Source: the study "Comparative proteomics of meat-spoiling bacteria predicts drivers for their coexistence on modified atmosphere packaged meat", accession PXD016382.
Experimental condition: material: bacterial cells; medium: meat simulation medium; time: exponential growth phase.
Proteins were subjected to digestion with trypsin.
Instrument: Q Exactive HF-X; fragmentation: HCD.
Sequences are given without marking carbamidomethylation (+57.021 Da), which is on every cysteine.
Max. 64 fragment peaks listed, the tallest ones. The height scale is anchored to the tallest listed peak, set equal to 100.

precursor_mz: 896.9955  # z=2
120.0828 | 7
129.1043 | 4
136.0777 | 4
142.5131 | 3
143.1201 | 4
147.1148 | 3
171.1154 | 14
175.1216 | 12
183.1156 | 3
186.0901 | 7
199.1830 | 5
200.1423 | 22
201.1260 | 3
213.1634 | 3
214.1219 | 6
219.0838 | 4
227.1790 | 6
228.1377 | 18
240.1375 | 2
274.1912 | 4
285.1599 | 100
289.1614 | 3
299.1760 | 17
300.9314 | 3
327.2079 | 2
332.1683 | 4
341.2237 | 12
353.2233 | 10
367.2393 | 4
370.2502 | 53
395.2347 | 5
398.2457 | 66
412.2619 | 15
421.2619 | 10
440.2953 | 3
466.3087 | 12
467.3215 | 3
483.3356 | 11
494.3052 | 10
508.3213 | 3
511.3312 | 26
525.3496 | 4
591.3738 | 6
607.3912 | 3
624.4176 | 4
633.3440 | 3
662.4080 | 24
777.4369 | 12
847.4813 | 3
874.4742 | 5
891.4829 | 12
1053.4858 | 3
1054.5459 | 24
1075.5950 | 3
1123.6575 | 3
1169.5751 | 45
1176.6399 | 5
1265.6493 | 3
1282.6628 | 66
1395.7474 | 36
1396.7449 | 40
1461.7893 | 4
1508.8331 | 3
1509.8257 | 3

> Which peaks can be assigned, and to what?
285.1599: b3
398.2457: b4
1282.6628: y11
370.2502: a4
1169.5751: y10
1396.7449: y12 M+1
1395.7474: y12
511.3312: b5
1054.5459: y9
662.4080: y6
200.1423: NI-CO internal
228.1377: NI internal
299.1760: ANI internal
412.2619: ANII internal
171.1154: b2
891.4829: y8
777.4369: y7
175.1216: y1
341.2237: NII internal
483.3356: a5
421.2619: y3
494.3052: b5-NH3
186.0901: AN internal
120.0828: F immonium
591.3738: y5
227.1790: II internal
199.1830: II-CO internal
136.0777: Y immonium
143.1201: a2
274.1912: y2
624.4176: b6
607.3912: b6-NH3
1509.8257: y13 M+1
1508.8331: y13

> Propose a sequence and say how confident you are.
VANIIIDYNDAGLFVR (high)

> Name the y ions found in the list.
y1, y2, y3, y5, y6, y7, y8, y9, y10, y11, y12 and y13.

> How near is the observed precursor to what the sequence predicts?
With a calculated m/z of 896.9832, the error comes to +13.7 ppm.

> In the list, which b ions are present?
b2, b3, b4, b5 and b6.

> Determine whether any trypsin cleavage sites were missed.
No site was missed.